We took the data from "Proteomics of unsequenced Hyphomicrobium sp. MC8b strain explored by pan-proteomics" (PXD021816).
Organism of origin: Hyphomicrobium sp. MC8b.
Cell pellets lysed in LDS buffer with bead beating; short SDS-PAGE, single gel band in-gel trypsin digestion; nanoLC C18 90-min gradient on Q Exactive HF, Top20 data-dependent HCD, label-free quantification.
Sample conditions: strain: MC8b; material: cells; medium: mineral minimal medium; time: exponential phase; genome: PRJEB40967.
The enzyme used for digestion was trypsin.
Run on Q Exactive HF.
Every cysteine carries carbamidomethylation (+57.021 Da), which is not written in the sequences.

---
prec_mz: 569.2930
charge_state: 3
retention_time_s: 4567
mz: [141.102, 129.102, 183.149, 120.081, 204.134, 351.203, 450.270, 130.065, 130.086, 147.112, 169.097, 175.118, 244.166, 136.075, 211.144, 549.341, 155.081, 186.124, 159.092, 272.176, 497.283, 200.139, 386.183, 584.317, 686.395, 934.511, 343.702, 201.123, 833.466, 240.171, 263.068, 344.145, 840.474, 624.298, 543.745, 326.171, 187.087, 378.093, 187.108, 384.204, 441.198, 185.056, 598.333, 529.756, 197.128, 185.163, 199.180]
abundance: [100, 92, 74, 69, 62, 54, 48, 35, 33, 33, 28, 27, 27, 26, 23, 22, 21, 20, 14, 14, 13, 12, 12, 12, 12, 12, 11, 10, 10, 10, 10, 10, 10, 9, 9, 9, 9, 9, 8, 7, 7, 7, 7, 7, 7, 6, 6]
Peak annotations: 120.08 [immonium F], 129.10 [y1-H2O], 130.09 [y1-NH3], 141.10 [a2], 147.11 [y1], 169.10 [b2], 183.15 [internal-PL-CO], 186.12 [y2-H2O], 187.11 [y2-NH3], 204.13 [y2], 211.14 [internal-PL], 263.07 [internal-DM(ox)], 326.17 [internal-PLD], 343.70 [y6++], 344.15 [internal-LDD], 351.20 [y3], 378.09 [internal-DDM(ox)], 384.20 [internal-FHV], 386.18 [internal-TFH], 441.20 [internal-PLDD], 450.27 [y4], 549.34 [y5], 686.40 [y6], 833.47 [y7], 934.51 [y8]
Proposed peptides:
1. APLDDM(ox)LTFHVVFGK - 0.99
Elemental formula: C79H120N18O22S | Precursor mass error: +1.5 ppm | Matched intensity: 72% | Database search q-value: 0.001 | Source protein: L-erythro-3-methylmalyl-CoA dehydratase (SAMN04488557_3282, A0A1I7NSM9) | Precursor neutral mass: 1704.857 Da | Residues whose order the peaks leave open: A1-P2, L3-L7